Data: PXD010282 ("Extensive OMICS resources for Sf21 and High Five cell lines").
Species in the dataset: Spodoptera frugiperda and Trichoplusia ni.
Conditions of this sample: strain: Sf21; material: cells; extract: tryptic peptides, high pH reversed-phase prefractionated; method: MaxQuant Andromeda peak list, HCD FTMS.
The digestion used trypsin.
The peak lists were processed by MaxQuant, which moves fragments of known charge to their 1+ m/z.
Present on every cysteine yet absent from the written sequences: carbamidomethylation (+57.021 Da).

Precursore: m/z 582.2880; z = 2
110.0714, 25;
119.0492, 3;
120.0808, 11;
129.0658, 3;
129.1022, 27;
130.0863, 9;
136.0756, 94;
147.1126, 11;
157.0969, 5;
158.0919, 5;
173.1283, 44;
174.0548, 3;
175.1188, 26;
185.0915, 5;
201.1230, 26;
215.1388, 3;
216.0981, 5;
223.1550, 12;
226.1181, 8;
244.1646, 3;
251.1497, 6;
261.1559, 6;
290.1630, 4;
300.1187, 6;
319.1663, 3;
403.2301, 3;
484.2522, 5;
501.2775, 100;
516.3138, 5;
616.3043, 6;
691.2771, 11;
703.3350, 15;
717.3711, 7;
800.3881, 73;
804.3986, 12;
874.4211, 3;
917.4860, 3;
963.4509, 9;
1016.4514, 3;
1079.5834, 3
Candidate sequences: {"SLYPSDPQTR": "confident"}
Mods: none; Elemental formula: C50H78N14O18; Theoretical neutral mass: 1162.5619 Da; Error: -0.3 ppm; Explained intensity: 70%; Cleavages seen: 6 of 9; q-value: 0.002; Precursor neutral mass: 1162.561 Da; Cleavage: one end was not made by the enzyme; Order taken from the database: S1-L2, P7-T9
Peaks accounted for: imm Y (136.0756), int PS-CO (157.0969), y1-NH3 (158.0919), a2 (173.1283), y1 (175.1188), int PS (185.0915), b2 (201.1230), int PQ (226.1181), int PSD (300.1187), y4-NH3 (484.2522), y4 (501.2775), y5 (616.3043), y6 (703.3350), y7 (800.3881), y8 (963.4509)